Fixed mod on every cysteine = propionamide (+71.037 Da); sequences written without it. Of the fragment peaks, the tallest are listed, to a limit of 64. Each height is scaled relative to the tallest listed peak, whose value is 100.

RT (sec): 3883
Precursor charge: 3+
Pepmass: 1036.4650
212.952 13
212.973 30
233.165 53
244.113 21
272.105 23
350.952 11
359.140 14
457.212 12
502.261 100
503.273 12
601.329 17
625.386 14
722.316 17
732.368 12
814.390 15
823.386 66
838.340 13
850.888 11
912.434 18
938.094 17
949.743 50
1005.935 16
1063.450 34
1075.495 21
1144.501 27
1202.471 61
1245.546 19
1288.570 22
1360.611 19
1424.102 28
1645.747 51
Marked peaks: 502.261 y5, 601.329 y6, 912.434 y8, 1075.495 y9, 1360.611 y12, 1645.747 y15, 823.386 y15++, 1005.935 y18++, 1063.450 y19++, 1288.570 y23++, 1424.102 y25++, 949.743 y25+++, 814.390 y15-H2O++, 233.165 a2, 244.113 int. PC-CO, 272.105 int. PC, 359.140 int. PCS, 722.316 int. PCSSYL
Call: FLPCSSYLDSYDPSTGEVYCHVPNSGK
P(correct): 90%
Mods: only the fixed ones | Formula: C137H199N33O46S2 | Calculated monoisotopic mass: 3106.3688 Da | Mass error: +1.4 ppm | Share of listed intensity explained: 70% | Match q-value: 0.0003 | Protein match: 2-aminomuconic semialdehyde dehydrogenase (ALDH8A1, Q0P5F9) | Position in protein: 18-44 | Organism: Bos taurus | Observed mass: 3106.373 Da | Order taken from the database: F1-L2, P3-C4, S5-L8, S10-D12, P13-T15, G16-V18, C20-H21, P23-K27

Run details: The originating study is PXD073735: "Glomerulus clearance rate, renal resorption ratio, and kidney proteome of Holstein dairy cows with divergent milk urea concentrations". Organism of origin: Bos taurus. Sample conditions: strain: German Holstein; material: kidney cortex and medulla; medium: total mixed ration, 15% crude protein. The digestion used trypsin. Spectra from Q Exactive HF.